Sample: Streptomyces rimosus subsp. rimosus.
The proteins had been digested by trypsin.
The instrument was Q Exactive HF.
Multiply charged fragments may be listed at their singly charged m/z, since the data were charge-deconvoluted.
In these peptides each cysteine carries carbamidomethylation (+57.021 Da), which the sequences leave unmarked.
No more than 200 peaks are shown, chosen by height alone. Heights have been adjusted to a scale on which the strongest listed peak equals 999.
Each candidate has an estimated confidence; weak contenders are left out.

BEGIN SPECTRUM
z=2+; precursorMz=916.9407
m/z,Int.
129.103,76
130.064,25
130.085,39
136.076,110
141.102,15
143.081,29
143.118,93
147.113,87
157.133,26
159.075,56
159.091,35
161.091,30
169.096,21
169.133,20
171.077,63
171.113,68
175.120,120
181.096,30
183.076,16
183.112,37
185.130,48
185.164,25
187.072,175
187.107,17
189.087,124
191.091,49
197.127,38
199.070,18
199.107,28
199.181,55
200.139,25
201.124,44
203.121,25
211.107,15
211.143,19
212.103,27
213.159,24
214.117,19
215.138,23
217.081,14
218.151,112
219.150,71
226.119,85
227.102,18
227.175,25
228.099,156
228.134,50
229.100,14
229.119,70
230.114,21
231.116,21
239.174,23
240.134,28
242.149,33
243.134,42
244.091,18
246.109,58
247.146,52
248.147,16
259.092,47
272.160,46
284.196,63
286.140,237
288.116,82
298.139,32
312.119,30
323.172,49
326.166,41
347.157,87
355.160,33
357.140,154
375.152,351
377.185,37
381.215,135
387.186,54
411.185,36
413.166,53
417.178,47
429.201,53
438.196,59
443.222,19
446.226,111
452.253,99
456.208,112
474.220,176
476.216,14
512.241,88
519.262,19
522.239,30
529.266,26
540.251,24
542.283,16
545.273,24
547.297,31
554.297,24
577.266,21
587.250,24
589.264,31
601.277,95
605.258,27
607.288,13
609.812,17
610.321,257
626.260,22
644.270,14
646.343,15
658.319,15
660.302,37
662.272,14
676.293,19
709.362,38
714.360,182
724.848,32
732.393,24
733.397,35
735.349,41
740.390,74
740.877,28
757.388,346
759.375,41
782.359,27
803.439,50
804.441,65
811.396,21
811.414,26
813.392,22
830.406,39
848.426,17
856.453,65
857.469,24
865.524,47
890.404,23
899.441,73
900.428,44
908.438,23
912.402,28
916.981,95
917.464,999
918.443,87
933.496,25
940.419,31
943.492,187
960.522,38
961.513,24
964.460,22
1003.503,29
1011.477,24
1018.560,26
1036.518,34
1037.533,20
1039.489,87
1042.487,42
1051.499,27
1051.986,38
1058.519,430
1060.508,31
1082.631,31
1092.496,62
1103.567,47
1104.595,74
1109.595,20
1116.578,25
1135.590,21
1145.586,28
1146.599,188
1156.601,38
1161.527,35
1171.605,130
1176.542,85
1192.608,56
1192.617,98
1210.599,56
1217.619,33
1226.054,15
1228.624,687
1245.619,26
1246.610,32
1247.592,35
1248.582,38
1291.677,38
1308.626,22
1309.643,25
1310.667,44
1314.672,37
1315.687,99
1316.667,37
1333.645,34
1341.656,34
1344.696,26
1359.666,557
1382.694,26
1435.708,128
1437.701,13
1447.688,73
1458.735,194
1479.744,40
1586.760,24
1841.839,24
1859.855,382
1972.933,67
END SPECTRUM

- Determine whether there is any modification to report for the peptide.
  Nope.

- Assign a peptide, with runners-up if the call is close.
  STGEVMGIDSVFGTAYAK, near certain

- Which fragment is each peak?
  y1 147.113
y2 218.151
y3 381.215
y4 452.253
y6 610.321
y7 757.388
y8 856.453
y9 943.492
y10 1058.519
y11 1171.605
y12 1228.624
y13 1359.666
y14 1458.735
b2 189.087
b3 246.109
b4 375.152
b5 474.220
b6 605.258
y1-H2O 129.103
y1-NH3 130.085
y2-H2O 200.139
y2-NH3 201.124
y13-H2O 1341.656
b2-H2O 171.077
b3-H2O 228.099
b4-H2O 357.140
b5-H2O 456.208
b6-H2O 587.250
b7-H2O 644.270
a2 161.091
a4 347.157
a5 446.226
a6 577.266
parent-NH3 2+ 908.438
GI-CO internal 143.118
TG internal 159.075
SV-H2O internal 169.096
GI internal 171.113
GE internal 187.072
SV internal 187.107
VM-CO internal 203.121
EV-H2O internal 211.107
GTA-H2O internal 212.103
VF-CO internal 219.150
EV internal 229.119
GTA internal 230.114
VM internal 231.116
VF internal 247.146
GEV internal 286.140
FGTA internal 377.185
TGEV internal 387.186
imm(Y) 136.076
b3-H2O iso1 229.100
VF internal iso1 248.147

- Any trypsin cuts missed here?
  No.

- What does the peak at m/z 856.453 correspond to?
  m/z: 856.453 | Ion: y8 | Description: the last 8 residues (VFGTAYAK), charge 1+

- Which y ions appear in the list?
  y1, y2, y3, y4, y6, y7, y8, y9, y10, y11, y12, y13 and y14.

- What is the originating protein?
  Carbamoyl phosphate synthase large chain (carB, A0ABY3ZFN0), residues 931 to 948.